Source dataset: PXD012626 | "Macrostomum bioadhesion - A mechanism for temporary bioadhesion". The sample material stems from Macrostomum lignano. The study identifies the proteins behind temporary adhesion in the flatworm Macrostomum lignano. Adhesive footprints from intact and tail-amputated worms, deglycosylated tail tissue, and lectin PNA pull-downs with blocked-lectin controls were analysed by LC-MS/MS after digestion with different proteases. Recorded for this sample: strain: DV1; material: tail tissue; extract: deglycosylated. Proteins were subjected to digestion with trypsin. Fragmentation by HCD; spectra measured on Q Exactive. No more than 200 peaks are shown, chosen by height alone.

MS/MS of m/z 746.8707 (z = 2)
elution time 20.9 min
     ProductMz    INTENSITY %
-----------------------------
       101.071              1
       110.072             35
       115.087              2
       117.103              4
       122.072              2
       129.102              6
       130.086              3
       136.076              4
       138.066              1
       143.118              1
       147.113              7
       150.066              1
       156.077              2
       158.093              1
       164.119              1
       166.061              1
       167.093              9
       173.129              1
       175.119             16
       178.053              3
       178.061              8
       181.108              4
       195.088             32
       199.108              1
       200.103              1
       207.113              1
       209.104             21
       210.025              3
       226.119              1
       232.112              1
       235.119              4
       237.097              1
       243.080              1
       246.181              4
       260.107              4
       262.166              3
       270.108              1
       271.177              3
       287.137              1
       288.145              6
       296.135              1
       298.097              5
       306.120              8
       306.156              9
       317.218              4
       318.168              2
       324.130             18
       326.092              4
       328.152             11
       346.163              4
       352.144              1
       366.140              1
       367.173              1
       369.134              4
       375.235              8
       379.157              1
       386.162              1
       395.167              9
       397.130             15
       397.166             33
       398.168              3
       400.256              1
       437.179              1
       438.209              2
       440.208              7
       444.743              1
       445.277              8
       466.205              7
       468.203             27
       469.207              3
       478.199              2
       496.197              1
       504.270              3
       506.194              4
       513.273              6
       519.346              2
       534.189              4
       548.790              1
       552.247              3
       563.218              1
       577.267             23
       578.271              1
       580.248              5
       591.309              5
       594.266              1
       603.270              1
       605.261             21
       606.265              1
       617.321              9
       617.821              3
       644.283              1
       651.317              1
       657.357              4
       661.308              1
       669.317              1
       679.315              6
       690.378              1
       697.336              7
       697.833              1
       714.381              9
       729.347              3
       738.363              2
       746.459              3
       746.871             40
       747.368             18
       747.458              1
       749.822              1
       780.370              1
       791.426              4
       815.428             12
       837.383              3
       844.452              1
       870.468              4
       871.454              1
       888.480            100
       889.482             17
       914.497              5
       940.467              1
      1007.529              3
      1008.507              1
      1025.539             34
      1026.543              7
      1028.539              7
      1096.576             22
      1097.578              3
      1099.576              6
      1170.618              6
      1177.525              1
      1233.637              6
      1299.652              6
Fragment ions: imm(H) (110.072); y1-NH3 (158.093); y1 (175.119); int HA-CO (181.108); int PT (199.108); int HA (209.104); a2 (232.112); int HP (235.119); b2 (260.107); y2-NH3 (271.177); int C[Carbamidomethyl]H (298.097); int AHP (306.156); int HAH (346.163); int C[Carbamidomethyl]HA (369.134); y3 (375.235); b3-H2O (379.157); b3 (397.166); b3 iso1 (398.168); a4 (440.208); y8++ (444.743); b4 (468.203); b4 iso1 (469.207); int C[Carbamidomethyl]HAH (506.194); y9++ (513.273); y10++ (548.790); a5 (577.267); a5 iso1 (578.271); y5 (591.309); b11-H2O++ (594.266); b11++ (603.270); b5 (605.261); b5 iso1 (606.265); y11++ (617.321); y11++ iso1 (617.821); y6 (690.378); y12++ (697.336); y12++ iso1 (697.833); precursor-NH3++ (738.363); precursor++ (746.871); precursor++ iso1 (747.368); y7 (791.426); y8-H2O (870.468); y8-NH3 (871.454); y8 (888.480); y8 iso1 (889.482); y9-H2O (1007.529); y9-NH3 (1008.507); y9 (1025.539); y9 iso1 (1026.543); y10 (1096.576); y10 iso1 (1097.578); y11 (1233.637)
First choice: VC[Carbamidomethyl]HAHPTVSESLR
Reliability: 99%
Calculated mass: 1491.7252 Da | Error: +1.1 ppm | Intensity explained: 64% | Bond coverage: 11 of 12 | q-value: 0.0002 | Measured neutral mass: 1491.727 Da | Order taken from the database: S9-E10